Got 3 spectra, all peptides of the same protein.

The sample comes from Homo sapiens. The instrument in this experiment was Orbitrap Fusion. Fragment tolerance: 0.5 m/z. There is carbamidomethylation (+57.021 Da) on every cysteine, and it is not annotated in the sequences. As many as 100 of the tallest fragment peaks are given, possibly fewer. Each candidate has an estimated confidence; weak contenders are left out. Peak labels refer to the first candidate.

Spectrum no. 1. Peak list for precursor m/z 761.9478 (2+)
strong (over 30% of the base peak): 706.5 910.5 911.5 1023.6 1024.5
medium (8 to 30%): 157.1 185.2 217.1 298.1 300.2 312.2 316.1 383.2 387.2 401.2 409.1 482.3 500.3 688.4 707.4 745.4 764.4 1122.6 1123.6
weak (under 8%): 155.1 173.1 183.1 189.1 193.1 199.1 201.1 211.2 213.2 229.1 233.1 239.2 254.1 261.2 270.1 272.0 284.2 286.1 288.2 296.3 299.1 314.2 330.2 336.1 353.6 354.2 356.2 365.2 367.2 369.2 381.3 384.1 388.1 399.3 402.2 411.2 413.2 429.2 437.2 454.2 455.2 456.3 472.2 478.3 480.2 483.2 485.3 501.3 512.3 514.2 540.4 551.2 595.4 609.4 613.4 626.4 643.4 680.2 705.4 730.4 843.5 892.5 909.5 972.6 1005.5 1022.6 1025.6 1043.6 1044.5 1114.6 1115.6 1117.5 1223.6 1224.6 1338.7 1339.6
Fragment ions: y2 +TR(+10.01) (286.1); y3 +L (399.3); y4 +L (512.3); y5 +P (609.4); y6 +P (706.5); y8 +FG (910.5); y9 +L (1023.6); y10 +V (1122.6); y11 +T (1223.6); b3 +ALD (300.2); b4 +T (401.2); b5 +V (500.3); b6 +L (613.4); y3-H2O (381.3); y6-H2O (688.4); y7-H2O (745.4); y8-H2O (892.5); b4-H2O (383.2); b5-H2O (482.3); b6-H2O (595.4); a2 (157.1); a5 (472.2); y1 or b2 (185.2); b4-H2O iso1 (384.1); b4 iso1 (402.2); b5-H2O iso1 (483.2); b5 iso1 (501.3); y6 iso1 (707.4); y8 iso1 (911.5); y9 iso1 (1024.5); y10 iso1 (1123.6); y11 iso1 (1224.6)
Potential peptides: {"ALDTVLFGPPLLTR(+10.01)": "firm"}

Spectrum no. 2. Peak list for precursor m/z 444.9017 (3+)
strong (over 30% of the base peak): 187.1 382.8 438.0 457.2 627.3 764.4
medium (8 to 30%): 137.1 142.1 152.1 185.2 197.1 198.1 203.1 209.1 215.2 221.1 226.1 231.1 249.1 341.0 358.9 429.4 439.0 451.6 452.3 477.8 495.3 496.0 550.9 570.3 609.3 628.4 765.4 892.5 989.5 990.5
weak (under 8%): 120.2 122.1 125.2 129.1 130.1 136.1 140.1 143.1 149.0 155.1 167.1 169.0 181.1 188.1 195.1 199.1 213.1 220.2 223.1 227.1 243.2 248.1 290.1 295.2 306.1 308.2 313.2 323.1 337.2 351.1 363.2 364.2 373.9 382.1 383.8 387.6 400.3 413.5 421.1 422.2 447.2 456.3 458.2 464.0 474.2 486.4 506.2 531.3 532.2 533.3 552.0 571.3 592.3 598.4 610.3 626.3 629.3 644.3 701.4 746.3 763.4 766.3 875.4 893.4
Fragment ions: y1 +R(+10.01) (185.2); y2 +Q (313.2); y3 +S (400.3); y4 +G (457.2); y5 +L (570.3); y6 +G (627.3); y7 +H (764.4); y7++ (382.8); y8 +Q (892.5); y9 +P (989.5); y9++ (495.3); b2 +LT (215.2); b7 (763.4); y1-H2O (167.1); y2-H2O (295.2); y6-H2O (609.3); y10-H2O++ (550.9); b2-H2O (197.1); a2 (187.1); y4 iso1 (458.2); y5 iso1 (571.3); y6 iso1 (628.4); y7 iso1 (765.4); y8 iso1 (893.4); y9 iso1 (990.5)
Potential peptides: {"LTEPQHGLGSQR(+10.01)": "firm"}

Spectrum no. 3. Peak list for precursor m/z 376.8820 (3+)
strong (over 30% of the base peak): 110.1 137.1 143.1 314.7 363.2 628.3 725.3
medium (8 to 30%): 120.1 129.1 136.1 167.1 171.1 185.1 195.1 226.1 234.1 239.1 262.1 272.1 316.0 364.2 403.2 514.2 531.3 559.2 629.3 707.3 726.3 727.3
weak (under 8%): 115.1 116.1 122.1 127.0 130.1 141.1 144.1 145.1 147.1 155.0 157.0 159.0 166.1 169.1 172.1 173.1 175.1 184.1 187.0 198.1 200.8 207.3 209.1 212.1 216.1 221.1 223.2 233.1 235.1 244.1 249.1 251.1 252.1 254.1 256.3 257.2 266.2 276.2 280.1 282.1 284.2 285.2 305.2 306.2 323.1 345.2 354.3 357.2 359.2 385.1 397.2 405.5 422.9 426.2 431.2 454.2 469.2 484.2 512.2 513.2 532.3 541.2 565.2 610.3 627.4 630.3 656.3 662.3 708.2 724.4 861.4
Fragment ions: y1 +R(+10.01) (185.1); y2 +S (272.1); y3 +M (403.2); y4 +Q (531.3); y5 +P (628.3); y5++ (314.7); y6 +P (725.3); y6++ (363.2); y7 +K(+8.01) (861.4); y7++ (431.2); b2 +VA (171.1); y1-H2O (167.1); y2-H2O (254.1); y3-H2O (385.1); y4-H2O (513.2); y4-NH3 (514.2); a2 (143.1); y4 iso1 (532.3); y5 iso1 (629.3); y6 iso1 (726.3)
Potential peptides: {"VAPK(+8.01)PPQMSR(+10.01)": "firm"}

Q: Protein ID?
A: Stromal interaction molecule 1 (STIM1, Q13586).

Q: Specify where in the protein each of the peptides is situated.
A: ALDTVLFGPPLLTR (194-207), LTEPQHGLGSQR (503-514), VAPKPPQMSR (533-542).

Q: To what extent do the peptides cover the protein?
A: Coverage: 36 of 685 residues, 5%.